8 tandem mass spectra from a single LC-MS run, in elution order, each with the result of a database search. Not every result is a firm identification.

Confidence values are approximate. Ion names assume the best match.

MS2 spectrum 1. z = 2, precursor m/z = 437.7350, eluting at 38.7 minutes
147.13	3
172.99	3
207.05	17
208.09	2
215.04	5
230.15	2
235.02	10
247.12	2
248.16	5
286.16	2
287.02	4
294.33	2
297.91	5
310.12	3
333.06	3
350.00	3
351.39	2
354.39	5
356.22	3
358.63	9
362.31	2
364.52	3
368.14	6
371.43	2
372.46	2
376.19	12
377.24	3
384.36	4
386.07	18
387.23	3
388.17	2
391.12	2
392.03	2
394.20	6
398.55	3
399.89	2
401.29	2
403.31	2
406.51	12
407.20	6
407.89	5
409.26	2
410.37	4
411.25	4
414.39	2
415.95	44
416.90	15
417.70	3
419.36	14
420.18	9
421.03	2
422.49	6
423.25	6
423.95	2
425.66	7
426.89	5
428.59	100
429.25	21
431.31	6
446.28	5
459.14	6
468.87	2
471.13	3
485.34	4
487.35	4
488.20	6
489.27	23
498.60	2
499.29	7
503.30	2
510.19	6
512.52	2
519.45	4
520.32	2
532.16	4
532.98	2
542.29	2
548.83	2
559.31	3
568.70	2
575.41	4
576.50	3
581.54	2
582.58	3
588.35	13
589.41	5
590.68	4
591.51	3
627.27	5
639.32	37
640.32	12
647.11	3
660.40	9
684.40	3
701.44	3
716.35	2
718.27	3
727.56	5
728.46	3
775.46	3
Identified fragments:
ion	m/z
y1 +K	147.13
y2 +T	248.16
y3 +Q	376.19
y4 +L	489.27
y5 +V	588.35
y6^2 +Q	358.63
b2 +(carb)-DQ	287.02
b3 +V	386.07
b4 +L	499.29
b5 +Q	627.27
y2-H2O	230.15
b3-H2O	368.14
prec-H2O^2	428.59
y3+i	377.24
b3+i	387.23
y5+i	589.41
Top candidate: (carb)-DQVLQTK, fairly confident, 90%
Elemental formula: C36H63N11O14; Share of listed intensity explained: 33%; Bond coverage: 6 of 6; Order not fixed by the main ion series: none

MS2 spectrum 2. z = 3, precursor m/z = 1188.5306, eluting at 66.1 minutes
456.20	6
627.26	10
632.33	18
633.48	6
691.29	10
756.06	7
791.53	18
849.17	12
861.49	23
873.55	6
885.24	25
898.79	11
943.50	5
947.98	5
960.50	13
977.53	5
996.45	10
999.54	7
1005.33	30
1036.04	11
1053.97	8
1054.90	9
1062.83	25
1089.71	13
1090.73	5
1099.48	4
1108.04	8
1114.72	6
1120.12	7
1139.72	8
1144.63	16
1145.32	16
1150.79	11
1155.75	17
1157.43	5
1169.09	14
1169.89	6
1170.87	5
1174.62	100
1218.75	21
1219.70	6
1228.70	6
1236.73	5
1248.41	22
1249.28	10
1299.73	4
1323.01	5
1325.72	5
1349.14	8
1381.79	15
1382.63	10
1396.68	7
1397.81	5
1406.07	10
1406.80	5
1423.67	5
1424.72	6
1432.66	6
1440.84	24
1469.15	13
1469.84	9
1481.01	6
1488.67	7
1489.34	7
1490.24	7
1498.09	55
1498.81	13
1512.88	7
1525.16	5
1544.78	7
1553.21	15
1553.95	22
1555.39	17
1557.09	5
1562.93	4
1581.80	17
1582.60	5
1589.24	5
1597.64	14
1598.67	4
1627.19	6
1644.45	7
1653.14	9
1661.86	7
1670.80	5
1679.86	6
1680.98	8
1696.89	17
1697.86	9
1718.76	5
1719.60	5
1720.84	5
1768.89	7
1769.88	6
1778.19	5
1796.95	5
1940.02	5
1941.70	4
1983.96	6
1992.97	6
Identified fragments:
ion	m/z
y5	632.33
y7 +ND	861.49
y8 +V	960.50
y9 +E	1089.71
y10 +E	1218.75
y11 +Y	1381.79
y12^2 +E	756.06
y13 +A	1581.80
y13^2	791.53
y14 +D	1696.89
y14^2	849.17
y15^2 +V	898.79
y16^2 +V	947.98
y17^2 +N	1005.33
y18^2 +D	1062.83
y19^2 +D	1120.12
y20^2 +A	1155.75
y22^2 +GK	1248.41
y27^2	1469.15
y28^2 +G	1498.09
y30^2 +AQ	1597.64
y32^3 +QQ	1150.79
b6	627.26
b14	1325.72
b18	1768.89
b18^2	885.24
y14-NH3	1679.86
b13-H2O	1236.73
b15-NH3	1423.67
b15 or y26^2	1440.84
y5+i	633.48
y9+i	1090.73
y11+i	1382.63
y13+i	1582.60
y14+i	1697.86
b18+i	1769.88
Top candidate: (carb)-AQQAQGGANAEGKADDNVVDAEYEEVNDDQNKK, leaning, 70%

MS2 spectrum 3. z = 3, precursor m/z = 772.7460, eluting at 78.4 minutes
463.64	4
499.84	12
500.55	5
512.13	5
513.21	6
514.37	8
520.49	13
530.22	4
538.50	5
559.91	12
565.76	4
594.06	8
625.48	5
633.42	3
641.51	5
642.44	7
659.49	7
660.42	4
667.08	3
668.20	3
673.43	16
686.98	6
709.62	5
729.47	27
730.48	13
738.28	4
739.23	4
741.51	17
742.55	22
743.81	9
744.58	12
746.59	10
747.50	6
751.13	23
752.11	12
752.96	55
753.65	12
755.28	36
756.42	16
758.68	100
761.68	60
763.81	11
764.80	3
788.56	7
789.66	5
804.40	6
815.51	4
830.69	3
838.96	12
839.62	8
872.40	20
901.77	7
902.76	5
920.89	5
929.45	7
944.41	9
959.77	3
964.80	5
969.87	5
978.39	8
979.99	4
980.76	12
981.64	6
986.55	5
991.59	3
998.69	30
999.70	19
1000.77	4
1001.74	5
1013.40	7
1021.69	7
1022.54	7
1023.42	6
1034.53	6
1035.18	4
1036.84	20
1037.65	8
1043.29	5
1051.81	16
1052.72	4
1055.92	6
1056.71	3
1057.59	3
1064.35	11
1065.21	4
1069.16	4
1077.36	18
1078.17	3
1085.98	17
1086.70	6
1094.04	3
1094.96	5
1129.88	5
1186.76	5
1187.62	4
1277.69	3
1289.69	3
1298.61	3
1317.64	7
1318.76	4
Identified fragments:
ion	m/z
y5	641.51
y6 +F	788.56
y8 +PL	998.69
y8^2	499.84
y13^2	751.13
y20^2	1085.98
b6	514.37
b10	944.41
b13^2 +GGQ	594.06
b14 +M	1317.64
b20^2	1036.84
b16-H2O^2	755.28
y6+i	789.66
y8+i	999.70
b14+i	1318.76
Top candidate: SGGGVRPGFEGGQMPLFQRLPK as its M+1 isotope, fairly confident, 90%
Elemental formula: C103H163N31O28S; Share of listed intensity explained: 21%; Bond coverage: 9 of 21; Order not fixed by the main ion series: S1-G2, G3-R6, P7-F9, G11-Q13, P15-L16, Q18-L20, P21-K22

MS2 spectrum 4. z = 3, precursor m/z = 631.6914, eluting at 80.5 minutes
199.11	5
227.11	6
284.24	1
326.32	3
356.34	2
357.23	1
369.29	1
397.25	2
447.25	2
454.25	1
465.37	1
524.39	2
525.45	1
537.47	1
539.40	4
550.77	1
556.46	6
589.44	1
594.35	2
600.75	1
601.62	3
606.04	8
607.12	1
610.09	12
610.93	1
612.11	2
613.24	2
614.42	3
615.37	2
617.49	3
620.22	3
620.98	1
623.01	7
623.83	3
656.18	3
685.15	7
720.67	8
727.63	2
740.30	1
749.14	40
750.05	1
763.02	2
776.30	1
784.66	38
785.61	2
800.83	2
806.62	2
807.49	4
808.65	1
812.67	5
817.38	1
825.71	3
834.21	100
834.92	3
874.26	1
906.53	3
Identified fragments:
ion	m/z
y8^2	524.39
y9^2 +Y	606.04
y11^2 +SA	685.15
y12^2 +A	720.67
y13^2 +G	749.14
y14^2 +A	784.66
y15^2 +V	834.21
b2 +LI	227.11
b3 +V	326.32
b4 +A	397.25
Top candidate: LIVAGASAYPRTIDFK(carb)K, fairly confident, 85%
Elemental formula: C87H141N23O24; Share of listed intensity explained: 65%; Bond coverage: 7 of 16; Order not fixed by the main ion series: S7-A8, P10-K17

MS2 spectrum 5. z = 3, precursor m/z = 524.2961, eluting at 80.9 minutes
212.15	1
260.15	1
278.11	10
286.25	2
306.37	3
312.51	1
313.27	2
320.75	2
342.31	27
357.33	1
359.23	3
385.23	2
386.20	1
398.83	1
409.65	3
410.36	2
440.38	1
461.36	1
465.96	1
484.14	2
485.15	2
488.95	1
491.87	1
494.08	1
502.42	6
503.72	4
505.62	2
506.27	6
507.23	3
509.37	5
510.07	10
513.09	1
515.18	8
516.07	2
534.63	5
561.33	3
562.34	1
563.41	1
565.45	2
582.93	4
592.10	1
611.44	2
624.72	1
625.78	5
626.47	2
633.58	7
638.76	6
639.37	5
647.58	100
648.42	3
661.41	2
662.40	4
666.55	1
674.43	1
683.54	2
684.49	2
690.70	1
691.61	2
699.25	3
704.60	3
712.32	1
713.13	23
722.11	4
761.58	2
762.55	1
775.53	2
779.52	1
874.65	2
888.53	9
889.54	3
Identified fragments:
ion	m/z
y2 +MK	278.11
y5 +GPE	561.33
y8 +ITL	888.53
y9^2 +D	502.42
b2 +(carb)-LR	313.27
b5 +RVD	683.54
b5^2	342.31
b9^2	534.63
b10^2 +P	582.93
b11^2 +E	647.58
b12^2 +M	713.13
y5+i	562.34
y8+i	889.54
Top candidate: (carb)-LRRVDITLGPEMK, fairly confident, 85%
Elemental formula: C67H119N21O20S; Share of listed intensity explained: 58%; Bond coverage: 8 of 12; Order not fixed by the main ion series: L1-R2, R3-V4, I6-L8

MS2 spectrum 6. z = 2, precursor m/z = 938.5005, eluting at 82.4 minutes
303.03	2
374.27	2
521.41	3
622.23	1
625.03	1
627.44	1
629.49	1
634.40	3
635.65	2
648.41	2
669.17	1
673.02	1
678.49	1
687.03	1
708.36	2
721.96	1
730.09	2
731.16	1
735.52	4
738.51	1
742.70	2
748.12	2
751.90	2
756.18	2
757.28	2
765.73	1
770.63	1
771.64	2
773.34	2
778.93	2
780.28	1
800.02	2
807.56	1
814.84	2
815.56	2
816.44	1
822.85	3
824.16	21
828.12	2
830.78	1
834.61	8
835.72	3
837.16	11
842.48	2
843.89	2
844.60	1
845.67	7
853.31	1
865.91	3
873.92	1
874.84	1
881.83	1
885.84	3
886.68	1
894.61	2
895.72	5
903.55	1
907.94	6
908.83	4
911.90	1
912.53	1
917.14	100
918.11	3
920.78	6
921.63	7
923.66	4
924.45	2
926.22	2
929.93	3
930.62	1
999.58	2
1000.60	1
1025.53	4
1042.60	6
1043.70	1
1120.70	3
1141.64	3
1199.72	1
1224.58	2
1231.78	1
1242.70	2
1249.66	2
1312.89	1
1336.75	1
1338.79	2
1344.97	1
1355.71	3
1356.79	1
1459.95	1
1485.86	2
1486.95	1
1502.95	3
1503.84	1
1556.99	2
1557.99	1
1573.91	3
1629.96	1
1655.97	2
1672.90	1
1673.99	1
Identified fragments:
ion	m/z
y4	374.27
y5 +F	521.41
y6 +L	634.40
y7 +T	735.52
y8 +V	834.61
y11 +GND	1120.70
y15^2	824.16
b9	1042.60
b10 +V	1141.64
b12 +TL	1355.71
b13 +F	1502.95
b14 +A	1573.91
b15^2 +V	837.16
b9-NH3	1025.53
y8+i	835.72
b9+i	1043.70
b12+i	1356.79
b13+i	1503.84
Top candidate: (carb)-ADIKREGNDVTLFAVGK, fairly confident, 85%
Elemental formula: C81H134N24O27; Share of listed intensity explained: 25%; Bond coverage: 9 of 16; Order not fixed by the main ion series: A1-D2, I3-E6, G7-D9, G16-K17

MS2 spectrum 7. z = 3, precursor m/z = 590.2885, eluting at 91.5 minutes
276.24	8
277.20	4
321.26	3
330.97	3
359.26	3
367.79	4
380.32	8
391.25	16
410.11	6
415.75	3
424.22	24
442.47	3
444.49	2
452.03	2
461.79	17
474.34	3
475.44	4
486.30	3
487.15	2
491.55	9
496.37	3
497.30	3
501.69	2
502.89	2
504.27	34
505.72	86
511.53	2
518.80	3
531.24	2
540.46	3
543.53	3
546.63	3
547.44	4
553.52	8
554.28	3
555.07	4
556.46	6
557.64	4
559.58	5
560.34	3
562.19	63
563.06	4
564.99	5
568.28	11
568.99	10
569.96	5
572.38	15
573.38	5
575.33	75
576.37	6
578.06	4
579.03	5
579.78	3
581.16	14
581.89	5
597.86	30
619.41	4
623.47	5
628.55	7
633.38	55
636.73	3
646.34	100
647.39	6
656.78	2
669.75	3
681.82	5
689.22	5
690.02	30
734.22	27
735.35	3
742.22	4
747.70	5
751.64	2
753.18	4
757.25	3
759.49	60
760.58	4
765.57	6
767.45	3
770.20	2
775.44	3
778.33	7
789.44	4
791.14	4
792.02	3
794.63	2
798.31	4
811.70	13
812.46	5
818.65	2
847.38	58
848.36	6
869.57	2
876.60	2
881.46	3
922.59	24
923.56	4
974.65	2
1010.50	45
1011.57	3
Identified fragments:
ion	m/z
y2 +EK	276.24
y3 +D	391.25
y4 +L	504.27
y5 +A	575.33
y6 +A	646.34
y7 +I	759.49
y7^2	380.32
y8 +Y	922.59
y8^2	461.79
b6	734.22
b7 +I	847.38
b7^2	424.22
b8 +Y	1010.50
b8^2	505.72
b9^2 +I	562.19
b10^2 +A	597.86
b11^2 +A	633.38
b12^2 +L	690.02
b14^2 +DE	811.70
y5+i	576.37
y6+i	647.39
b6+i	735.35
y7+i	760.58
b7+i	848.36
y8+i	923.56
b8+i	1011.57
Top candidate: (carb)-HHSDVDIYIAALDEK, fairly confident, 85%
Elemental formula: C77H117N21O27; Share of listed intensity explained: 72%; Bond coverage: 9 of 14; Order not fixed by the main ion series: H1-D6

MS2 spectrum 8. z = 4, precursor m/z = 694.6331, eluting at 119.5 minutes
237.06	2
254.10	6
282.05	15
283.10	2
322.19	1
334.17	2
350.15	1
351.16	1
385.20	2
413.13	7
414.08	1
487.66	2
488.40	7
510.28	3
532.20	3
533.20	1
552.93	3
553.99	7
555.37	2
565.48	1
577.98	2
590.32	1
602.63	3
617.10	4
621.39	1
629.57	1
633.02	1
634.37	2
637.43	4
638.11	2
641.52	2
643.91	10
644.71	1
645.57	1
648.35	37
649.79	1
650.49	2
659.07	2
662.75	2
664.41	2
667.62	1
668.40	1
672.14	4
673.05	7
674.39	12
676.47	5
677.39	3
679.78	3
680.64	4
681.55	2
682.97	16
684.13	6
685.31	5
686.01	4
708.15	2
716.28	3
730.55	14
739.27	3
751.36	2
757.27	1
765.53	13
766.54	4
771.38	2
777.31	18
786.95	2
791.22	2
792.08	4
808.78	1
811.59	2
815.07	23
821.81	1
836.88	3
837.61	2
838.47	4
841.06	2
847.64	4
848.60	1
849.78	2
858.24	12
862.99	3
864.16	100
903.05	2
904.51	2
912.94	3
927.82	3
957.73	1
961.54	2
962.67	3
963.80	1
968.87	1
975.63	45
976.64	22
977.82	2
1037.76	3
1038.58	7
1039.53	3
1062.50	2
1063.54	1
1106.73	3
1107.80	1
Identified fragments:
ion	m/z
y4	532.20
y6 +AL	716.28
y9 +GST	961.54
y12^2 +GIT	617.10
y14^2 +VQ	730.55
y18^3	643.91
y21^3 +NK(carb)D	777.31
y22^3 +I	815.07
y23^3 +F	864.16
y4+i	533.20
Top candidate: SVFINK(carb)DTRVIVQGITGSTALFHTK, tentative, 60%; else (carb)-SVFINKDTRVIVQGITGSTALFHTK, doubtful, 25%
Too few site-determining ions to place the modification firmly.

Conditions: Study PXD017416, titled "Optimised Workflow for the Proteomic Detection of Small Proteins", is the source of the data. The sample originates from Bacillus subtilis subsp. subtilis str. 168. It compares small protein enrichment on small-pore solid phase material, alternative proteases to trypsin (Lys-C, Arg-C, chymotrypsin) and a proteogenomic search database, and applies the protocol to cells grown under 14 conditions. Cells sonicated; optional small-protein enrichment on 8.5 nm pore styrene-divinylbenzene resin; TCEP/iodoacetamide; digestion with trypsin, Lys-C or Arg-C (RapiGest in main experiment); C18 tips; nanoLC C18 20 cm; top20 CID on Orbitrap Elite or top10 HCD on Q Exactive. Sample details: strain: 168 trp+; material: cells; extract: Lys-C digest; method: LTQ Orbitrap Elite, CID. Proteins were cut into peptides with trypsin. MS/MS fragmentation: CID. Fragment tolerance: 0.5 m/z.